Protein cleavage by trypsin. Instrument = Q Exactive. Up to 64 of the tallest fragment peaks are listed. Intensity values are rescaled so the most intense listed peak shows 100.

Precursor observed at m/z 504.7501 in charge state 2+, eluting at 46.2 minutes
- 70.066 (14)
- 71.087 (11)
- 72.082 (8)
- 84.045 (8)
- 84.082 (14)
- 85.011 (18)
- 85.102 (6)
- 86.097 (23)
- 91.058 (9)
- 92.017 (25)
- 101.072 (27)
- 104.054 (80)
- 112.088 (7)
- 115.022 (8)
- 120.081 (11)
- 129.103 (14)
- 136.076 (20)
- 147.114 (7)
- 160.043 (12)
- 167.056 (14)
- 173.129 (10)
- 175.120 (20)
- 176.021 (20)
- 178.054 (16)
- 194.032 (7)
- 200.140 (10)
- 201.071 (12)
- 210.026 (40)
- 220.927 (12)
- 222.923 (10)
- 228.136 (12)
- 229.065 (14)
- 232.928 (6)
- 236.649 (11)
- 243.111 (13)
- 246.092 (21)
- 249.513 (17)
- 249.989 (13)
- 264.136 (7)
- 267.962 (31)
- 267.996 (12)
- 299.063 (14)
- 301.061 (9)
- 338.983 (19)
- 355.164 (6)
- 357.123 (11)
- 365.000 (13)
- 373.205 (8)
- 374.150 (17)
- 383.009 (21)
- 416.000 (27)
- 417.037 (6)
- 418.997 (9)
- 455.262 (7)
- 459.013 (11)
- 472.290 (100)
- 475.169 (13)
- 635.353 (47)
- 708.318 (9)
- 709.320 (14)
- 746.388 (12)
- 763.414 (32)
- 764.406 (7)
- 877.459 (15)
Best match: MNQYPLSR
Conf.: 0.99
Molecular formula: C43H69N13O13S
Calculated mass: 1007.4859 Da
Precursor error: -0.2 ppm
Backbone bonds with an ion: 5 of 7
Measured neutral mass: 1007.486 Da
Residues the ladder does not order: P5-S7
Ion assignments:
- 70.066 (14) imm(P)
- 71.087 (11) unknown
- 72.082 (8) unknown
- 84.045 (8) imm(Q-NH3)
- 84.082 (14) unknown
- 85.011 (18) unknown
- 85.102 (6) unknown
- 86.097 (23) imm(L/I)
- 91.058 (9) unknown
- 92.017 (25) unknown
- 101.072 (27) imm(Q)
- 104.054 (80) imm(M)
- 112.088 (7) imm(R-NH3)
- 115.022 (8) unknown
- 120.081 (11) unknown
- 129.103 (14) unknown
- 136.076 (20) imm(Y)
- 147.114 (7) unknown
- 160.043 (12) unknown
- 167.056 (14) unknown
- 173.129 (10) unknown
- 175.120 (20) y1
- 176.021 (20) unknown
- 178.054 (16) unknown
- 194.032 (7) unknown
- 200.140 (10) unknown
- 201.071 (12) unknown
- 210.026 (40) unknown
- 220.927 (12) unknown
- 222.923 (10) unknown
- 228.136 (12) y4-NH3²⁺
- 229.065 (14) b2-NH3
- 232.928 (6) unknown
- 236.649 (11) y4²⁺
- 243.111 (13) int NQ
- 246.092 (21) b2
- 249.513 (17) unknown
- 249.989 (13) unknown
- 264.136 (7) unknown
- 267.962 (31) unknown
- 267.996 (12) unknown
- 299.063 (14) unknown
- 301.061 (9) unknown
- 338.983 (19) unknown
- 355.164 (6) unknown
- 357.123 (11) b3-NH3
- 365.000 (13) unknown
- 373.205 (8) y6-H2O²⁺
- 374.150 (17) b3
- 383.009 (21) unknown
- 416.000 (27) unknown
- 417.037 (6) unknown
- 418.997 (9) unknown
- 455.262 (7) y4-NH3
- 459.013 (11) unknown
- 472.290 (100) y4
- 475.169 (13) unknown
- 635.353 (47) y5
- 708.318 (9) unknown
- 709.320 (14) unknown
- 746.388 (12) y6-NH3
- 763.414 (32) y6
- 764.406 (7) unknown
- 877.459 (15) y7